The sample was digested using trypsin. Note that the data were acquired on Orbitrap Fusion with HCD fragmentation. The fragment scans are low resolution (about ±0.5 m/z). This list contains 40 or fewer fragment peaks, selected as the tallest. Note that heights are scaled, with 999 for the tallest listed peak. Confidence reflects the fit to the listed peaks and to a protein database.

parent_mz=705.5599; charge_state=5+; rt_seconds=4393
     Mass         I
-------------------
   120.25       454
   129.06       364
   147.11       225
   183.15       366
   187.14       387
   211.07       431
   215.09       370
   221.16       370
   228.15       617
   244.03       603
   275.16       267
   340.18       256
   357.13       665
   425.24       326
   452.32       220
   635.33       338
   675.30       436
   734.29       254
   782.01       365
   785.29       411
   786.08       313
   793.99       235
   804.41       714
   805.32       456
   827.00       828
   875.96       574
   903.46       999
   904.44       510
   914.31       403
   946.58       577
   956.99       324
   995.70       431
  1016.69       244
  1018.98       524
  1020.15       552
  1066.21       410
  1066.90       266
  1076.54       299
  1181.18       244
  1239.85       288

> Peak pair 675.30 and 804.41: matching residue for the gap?
The residue mass of glutamate (E) is 129.04, which matches the gap of 129.11.

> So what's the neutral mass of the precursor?
3522.763 Da, found by subtracting 1.00728 from the m/z and multiplying the difference by 5.

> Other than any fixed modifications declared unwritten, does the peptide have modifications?
No, none to report.

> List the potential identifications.
- LNELADQDFPLHPRENDQLDFIVETEGLKK [0.99]

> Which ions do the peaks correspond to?
y1-H2O (129.06); y1 (147.11); b2-NH3 (211.07); b2 (228.15); y2 (275.16); b3-NH3 (340.18); b3 (357.13); y8++ or b4-H2O (452.32); y6 (675.30); y7 (804.41); y7 iso1 (805.32); y21+++ (827.00); y22+++ (875.96); y8 (903.46); y8 iso1 (904.44); y23+++ (914.31); y24+++ (956.99); y9 (1016.69); y26+++ (1018.98); y18++ (1066.21); b18++ (1066.90); b20++ (1181.18); y21++ (1239.85)

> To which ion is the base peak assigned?
m/z 903.46 is y8: the last 8 residues (VETEGLKK), charge 1+.

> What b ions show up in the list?
b2, b3, b18 and b20.

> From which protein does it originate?
Tripartite motif-containing protein 2 (Trim2, Q9ESN6), residues 281 to 310 (not unique: other genes encoding it, 1).

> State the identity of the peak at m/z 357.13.
m/z 357.13 is b3: the first 3 residues (LNE), charge 1+.